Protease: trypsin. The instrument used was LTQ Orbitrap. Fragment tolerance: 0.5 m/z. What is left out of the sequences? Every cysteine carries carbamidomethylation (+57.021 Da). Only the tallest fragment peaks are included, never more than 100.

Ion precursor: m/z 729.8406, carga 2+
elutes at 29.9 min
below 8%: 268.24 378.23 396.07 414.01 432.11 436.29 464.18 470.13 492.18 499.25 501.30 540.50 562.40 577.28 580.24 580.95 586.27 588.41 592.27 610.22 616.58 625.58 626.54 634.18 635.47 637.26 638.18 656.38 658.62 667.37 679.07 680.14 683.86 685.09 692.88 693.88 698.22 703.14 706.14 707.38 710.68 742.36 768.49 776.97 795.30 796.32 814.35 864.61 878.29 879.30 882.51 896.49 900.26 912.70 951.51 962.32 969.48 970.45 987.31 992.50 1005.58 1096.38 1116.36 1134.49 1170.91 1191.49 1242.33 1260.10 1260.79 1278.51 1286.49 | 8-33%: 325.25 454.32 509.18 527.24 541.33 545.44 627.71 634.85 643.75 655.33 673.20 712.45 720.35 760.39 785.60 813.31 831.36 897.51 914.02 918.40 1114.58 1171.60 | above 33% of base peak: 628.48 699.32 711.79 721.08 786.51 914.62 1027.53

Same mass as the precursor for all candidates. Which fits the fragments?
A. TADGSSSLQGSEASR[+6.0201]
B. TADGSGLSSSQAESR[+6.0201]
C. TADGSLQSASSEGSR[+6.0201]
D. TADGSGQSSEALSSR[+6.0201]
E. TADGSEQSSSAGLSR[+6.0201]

Candidate C, TADGSLQSASSEGSR[+6.0201]. Ion types: b and y; matched: 11 for A, 12 for B, 25 for C, 13 for D and 13 for E.

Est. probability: 0.99
Annotation: 268.24 [y2]; 325.25 [y3]; 432.11 [b5]; 436.29 [y4-H2O]; 454.32 [y4]; 527.24 [b6-H2O]; 541.33 [y5]; 545.44 [b6]; 628.48 [y6]; 634.85 [y13-H2O++]; 643.75 [y13++]; 655.33 [b7-H2O]; 673.20 [b7]; 699.32 [y7]; 721.08 [prec-H2O++]; 742.36 [b8-H2O]; 760.39 [b8]; 768.49 [y8-H2O]; 786.51 [y8]; 813.31 [b9-H2O]; 831.36 [b9]; 896.49 [y9-H2O]; 897.51 [y9-NH3]; 914.62 [y9]; 918.40 [b10]; 1005.58 [b11]; 1027.53 [y10]; 1114.58 [y11]; 1134.49 [b12]; 1171.60 [y12]; 1191.49 [b13]; 1278.51 [b14]; 1286.49 [y13]